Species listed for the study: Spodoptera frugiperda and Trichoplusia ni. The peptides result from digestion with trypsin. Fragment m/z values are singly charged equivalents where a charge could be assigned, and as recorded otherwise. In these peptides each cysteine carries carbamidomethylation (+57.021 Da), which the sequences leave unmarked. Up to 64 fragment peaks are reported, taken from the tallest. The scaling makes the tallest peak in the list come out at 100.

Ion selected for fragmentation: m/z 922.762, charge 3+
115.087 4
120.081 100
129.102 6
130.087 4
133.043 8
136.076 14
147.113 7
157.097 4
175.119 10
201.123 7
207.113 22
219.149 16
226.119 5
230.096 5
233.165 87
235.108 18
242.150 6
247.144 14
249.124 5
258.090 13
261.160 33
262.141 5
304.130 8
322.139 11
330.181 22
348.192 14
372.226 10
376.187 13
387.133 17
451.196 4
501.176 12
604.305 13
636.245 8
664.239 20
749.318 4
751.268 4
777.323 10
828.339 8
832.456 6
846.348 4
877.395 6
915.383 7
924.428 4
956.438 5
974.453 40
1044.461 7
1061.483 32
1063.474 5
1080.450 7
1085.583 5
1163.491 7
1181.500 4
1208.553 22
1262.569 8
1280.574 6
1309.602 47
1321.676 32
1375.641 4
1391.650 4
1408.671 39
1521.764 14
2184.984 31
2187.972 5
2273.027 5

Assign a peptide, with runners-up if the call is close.
FISFSPCENYIVTFSPTGDRGEDK
ID confidence: 99%

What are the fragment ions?
147.113: y1
262.141: y2
604.305: y5
877.395: y8
974.453: y9
1061.483: y10
1208.553: y11
1309.602: y12
1408.671: y13
1521.764: y14
1044.461: y18^2+
2184.984: y19
261.160: b2
348.192: b3
129.102: y1-H2O
130.087: y1-NH3
956.438: y9-H2O
1391.650: y13-NH3
330.181: b3-H2O
233.165: a2
201.123: int. IS
207.113: int. SF-CO
230.096: int. PC-CO
235.108: int. SF
249.124: int. TF
258.090: int. PC
304.130: int. SFS-H2O
322.139: int. SFS
387.133: int. PCE
501.176: int. PCEN
664.239: int. PCENY
777.323: int. PCENYI
120.081: immonium F
133.043: immonium C(cam)
136.076: immonium Y

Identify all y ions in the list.
y1, y2, y5, y8, y9, y10, y11, y12, y13, y14, y18 and y19.

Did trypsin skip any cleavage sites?
Missed after R20; count 1.

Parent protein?
Eukaryotic translation initiation factor 3 subunit B (LOC118264488, A0A2H1VIP1, Spodoptera frugiperda), residues 255 to 278.